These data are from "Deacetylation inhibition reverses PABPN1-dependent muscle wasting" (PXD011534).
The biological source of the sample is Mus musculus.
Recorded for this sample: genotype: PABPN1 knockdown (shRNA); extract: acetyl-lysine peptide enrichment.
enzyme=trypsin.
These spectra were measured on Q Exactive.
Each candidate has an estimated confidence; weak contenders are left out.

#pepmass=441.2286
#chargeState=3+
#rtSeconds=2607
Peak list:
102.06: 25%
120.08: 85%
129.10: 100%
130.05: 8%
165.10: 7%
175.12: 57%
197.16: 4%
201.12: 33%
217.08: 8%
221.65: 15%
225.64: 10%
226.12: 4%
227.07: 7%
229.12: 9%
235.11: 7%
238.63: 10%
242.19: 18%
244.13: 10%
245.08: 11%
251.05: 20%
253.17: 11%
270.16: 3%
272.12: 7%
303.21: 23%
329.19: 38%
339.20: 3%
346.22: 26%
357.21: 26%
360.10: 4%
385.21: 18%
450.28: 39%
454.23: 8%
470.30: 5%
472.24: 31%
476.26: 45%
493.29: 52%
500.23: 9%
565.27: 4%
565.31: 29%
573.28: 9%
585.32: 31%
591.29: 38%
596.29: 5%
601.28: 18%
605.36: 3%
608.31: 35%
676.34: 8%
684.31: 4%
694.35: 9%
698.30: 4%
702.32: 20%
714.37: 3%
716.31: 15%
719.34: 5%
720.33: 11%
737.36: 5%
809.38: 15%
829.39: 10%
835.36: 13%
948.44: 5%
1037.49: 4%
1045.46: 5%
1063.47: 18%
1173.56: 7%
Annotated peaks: 175.12 y1 +R | 346.22 y2 +K(carb) | 493.29 y3 +F | 608.31 y4 +D | 737.36 y5 +E | 242.19 b2 +LK | 357.21 b3 +D | 470.30 b4 +I | 585.32 b5 +D | 714.37 b6 +E | 829.39 b7 +D | 329.19 y2-NH3 | 165.10 y2-NH3²⁺ | 476.26 y3-NH3 | 238.63 y3-NH3²⁺ | 591.29 y4-NH3 | 719.34 y5-H2O | 720.33 y5-NH3 | 835.36 y6-NH3 | 948.44 y7-NH3 | 1063.47 y8-NH3 | 596.29 y9-NH3²⁺ | 339.20 b3-H2O | 201.12 internal-DI-CO | 217.08 internal-DE-CO | 227.07 internal-DE-H2O | 229.12 internal-DI | 244.13 internal-KD | 245.08 internal-DE | 360.10 internal-DED | 472.24 internal-KDID | 102.06 E immonium | 120.08 F immonium
Candidate: LKDIDEDFK(carb)R
Est. probability: 0.90
Not ruled out: none found
Modifications: carbamylation on K9 | Calculated mass: 1320.6674 Da | Mass error: -2.6 ppm | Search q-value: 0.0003 | Source protein: Atlastin-2 (Atl2, Q6PA06) | Residues: 313-322 | Taxon: Mus musculus | Order not shown by the fragments: L1-K2